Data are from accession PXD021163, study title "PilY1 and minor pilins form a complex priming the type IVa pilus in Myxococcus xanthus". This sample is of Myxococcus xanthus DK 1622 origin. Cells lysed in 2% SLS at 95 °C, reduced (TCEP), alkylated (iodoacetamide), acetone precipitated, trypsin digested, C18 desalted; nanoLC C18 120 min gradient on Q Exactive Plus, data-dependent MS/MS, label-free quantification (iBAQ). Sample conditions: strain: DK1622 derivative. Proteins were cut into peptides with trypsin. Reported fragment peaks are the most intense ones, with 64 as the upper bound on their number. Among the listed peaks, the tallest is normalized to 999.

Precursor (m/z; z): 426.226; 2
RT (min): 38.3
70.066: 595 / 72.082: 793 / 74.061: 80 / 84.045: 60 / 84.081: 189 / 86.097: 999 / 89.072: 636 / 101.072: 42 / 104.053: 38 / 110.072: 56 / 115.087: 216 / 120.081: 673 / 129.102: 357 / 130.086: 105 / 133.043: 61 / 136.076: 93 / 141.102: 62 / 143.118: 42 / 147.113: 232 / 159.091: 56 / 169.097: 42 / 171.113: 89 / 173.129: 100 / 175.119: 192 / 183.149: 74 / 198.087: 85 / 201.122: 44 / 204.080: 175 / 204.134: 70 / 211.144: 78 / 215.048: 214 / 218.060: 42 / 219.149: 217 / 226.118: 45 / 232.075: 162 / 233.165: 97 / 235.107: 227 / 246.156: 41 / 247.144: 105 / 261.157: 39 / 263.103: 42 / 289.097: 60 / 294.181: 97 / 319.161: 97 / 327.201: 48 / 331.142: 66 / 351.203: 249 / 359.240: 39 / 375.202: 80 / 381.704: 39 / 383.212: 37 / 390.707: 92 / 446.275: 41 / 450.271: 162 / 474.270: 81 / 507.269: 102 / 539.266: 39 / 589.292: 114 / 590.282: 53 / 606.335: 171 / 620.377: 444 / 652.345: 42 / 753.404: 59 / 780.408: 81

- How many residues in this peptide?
  The peptide has 8 residues.

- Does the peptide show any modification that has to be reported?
  Affirmative: carbamidomethylation on C2.

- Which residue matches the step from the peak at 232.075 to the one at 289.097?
  Gap 57.022: glycine (G), residue mass 57.021.

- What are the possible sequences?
  * AC[+57.0215]GLVGFK - very strong

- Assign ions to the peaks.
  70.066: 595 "unassigned" / 72.082: 793 "V immonium" / 74.061: 80 "unassigned" / 84.045: 60 "unassigned" / 84.081: 189 "K-NH3 immonium" / 86.097: 999 "L/I immonium" / 89.072: 636 "unassigned" / 101.072: 42 "unassigned" / 104.053: 38 "unassigned" / 110.072: 56 "unassigned" / 115.087: 216 "unassigned" / 120.081: 673 "F immonium" / 129.102: 357 "y1-H2O" / 130.086: 105 "y1-NH3" / 133.043: 61 "C(cam) immonium" / 136.076: 93 "unassigned" / 141.102: 62 "unassigned" / 143.118: 42 "internal-GL-CO" / 147.113: 232 "y1" / 159.091: 56 "unassigned" / 169.097: 42 "unassigned" / 171.113: 89 "internal-GL" / 173.129: 100 "unassigned" / 175.119: 192 "unassigned" / 183.149: 74 "unassigned" / 198.087: 85 "unassigned" / 201.122: 44 "unassigned" / 204.080: 175 "a2" / 204.134: 70 "unassigned" / 211.144: 78 "unassigned" / 215.048: 214 "unassigned" / 218.060: 42 "internal-C[+57.0215]G" / 219.149: 217 "unassigned" / 226.118: 45 "unassigned" / 232.075: 162 "b2" / 233.165: 97 "unassigned" / 235.107: 227 "unassigned" / 246.156: 41 "unassigned" / 247.144: 105 "unassigned" / 261.157: 39 "unassigned" / 263.103: 42 "unassigned" / 289.097: 60 "b3" / 294.181: 97 "y2" / 319.161: 97 "unassigned" / 327.201: 48 "internal-GLVG" / 331.142: 66 "internal-C[+57.0215]GL" / 351.203: 249 "y3" / 359.240: 39 "unassigned" / 375.202: 80 "unassigned" / 381.704: 39 "unassigned" / 383.212: 37 "unassigned" / 390.707: 92 "y7^2+" / 446.275: 41 "unassigned" / 450.271: 162 "y4" / 474.270: 81 "unassigned" / 507.269: 102 "unassigned" / 539.266: 39 "unassigned" / 589.292: 114 "unassigned" / 590.282: 53 "unassigned" / 606.335: 171 "unassigned" / 620.377: 444 "y6" / 652.345: 42 "unassigned" / 753.404: 59 "unassigned" / 780.408: 81 "y7"

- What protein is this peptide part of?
  Aromatic amino acid hydroxylase, biopterin-dependent (MXAN_5127, Q1D242), residues 150 to 157.

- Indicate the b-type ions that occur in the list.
  b2 and b3.

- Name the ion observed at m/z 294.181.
  m/z 294.181 is identified as y2, representing the last 2 residues (FK), charge 1+.

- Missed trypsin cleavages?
  No missed sites.